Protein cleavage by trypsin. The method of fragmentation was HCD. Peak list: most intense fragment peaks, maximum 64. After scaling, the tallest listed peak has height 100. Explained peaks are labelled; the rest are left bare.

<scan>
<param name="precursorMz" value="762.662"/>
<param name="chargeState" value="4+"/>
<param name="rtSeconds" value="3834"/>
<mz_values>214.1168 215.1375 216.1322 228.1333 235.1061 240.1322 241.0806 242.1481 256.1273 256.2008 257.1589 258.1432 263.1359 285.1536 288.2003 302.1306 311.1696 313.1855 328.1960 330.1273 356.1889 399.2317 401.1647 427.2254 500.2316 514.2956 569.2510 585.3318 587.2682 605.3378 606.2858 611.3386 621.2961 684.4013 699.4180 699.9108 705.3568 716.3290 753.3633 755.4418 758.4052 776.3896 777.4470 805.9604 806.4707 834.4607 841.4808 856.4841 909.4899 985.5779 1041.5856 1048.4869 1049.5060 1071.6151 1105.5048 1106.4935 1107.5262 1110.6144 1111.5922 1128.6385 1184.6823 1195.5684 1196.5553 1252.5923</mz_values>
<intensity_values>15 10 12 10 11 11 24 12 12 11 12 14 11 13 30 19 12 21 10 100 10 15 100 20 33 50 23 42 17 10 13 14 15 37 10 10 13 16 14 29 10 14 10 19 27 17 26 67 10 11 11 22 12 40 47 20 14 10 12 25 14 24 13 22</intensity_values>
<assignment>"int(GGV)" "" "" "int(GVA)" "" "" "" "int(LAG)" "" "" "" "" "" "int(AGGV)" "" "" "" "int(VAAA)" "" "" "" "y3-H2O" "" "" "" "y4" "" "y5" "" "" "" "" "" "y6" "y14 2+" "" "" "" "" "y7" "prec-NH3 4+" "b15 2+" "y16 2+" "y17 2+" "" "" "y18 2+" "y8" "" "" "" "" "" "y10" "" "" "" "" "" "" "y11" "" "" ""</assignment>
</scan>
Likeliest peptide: SDQ[Deamidated]ALSFLKDFLAGGVAAAISKTAVAPIER
Confidence in the match: likely, 65%
Other contenders: SDQALSFLKDFLAGGVAAAISKTAVAPIER via the M+1 peak (unlikely, 10%); something unlisted (unlikely, 25%)
A deamidated peptide is hard to tell from a heavier isotope of the unmodified one.
Observed mass: 3046.619 Da